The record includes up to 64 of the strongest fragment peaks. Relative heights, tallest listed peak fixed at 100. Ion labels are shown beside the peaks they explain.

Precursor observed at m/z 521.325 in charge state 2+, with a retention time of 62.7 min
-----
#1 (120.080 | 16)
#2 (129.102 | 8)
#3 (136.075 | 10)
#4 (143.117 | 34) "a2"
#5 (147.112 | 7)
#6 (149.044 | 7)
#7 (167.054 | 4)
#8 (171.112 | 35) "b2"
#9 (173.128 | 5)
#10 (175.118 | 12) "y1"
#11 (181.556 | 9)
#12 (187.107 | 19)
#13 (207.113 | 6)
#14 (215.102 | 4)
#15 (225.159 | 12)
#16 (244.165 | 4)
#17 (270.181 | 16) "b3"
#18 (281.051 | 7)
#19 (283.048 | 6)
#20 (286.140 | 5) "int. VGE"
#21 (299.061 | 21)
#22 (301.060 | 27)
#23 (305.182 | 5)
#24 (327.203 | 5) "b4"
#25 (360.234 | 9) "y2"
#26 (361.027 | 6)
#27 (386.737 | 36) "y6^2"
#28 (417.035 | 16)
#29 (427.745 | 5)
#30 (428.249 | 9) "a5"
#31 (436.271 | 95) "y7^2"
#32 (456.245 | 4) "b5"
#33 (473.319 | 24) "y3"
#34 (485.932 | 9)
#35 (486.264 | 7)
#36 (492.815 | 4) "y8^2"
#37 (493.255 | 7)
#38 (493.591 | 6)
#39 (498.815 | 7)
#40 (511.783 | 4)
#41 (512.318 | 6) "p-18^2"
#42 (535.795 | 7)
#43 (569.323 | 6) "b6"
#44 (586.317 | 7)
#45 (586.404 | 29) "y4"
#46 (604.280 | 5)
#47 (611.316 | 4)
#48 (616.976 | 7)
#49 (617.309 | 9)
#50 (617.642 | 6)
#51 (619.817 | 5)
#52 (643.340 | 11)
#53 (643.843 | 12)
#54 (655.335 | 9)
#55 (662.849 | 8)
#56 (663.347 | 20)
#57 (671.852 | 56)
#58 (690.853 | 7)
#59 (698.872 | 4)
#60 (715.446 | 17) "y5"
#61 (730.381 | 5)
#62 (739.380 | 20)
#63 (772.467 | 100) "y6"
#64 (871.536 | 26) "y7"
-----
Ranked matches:
* GLVGEIIK[Carbamidomethyl]R (90%)
Theoretical neutral mass: 1040.6342 Da
Matched intensity: 51%
Backbone bonds with an ion: 8 of 8
Measured neutral mass: 1040.635 Da

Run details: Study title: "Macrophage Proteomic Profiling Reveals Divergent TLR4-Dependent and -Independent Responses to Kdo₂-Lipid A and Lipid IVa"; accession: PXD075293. Biological source: Mus musculus. Recorded for this sample: strain: immortalized bone-marrow-derived macrophages (iBMDM); material: cells; genotype: wild type; treatment: Pam3CSK4 priming then transfected Kdo2-lipid A (double stimulation); time: 6 h priming then 24 h transfection. The digestion used trypsin. The fragmentation method was HCD, and the measurements were made on LTQ Orbitrap Elite.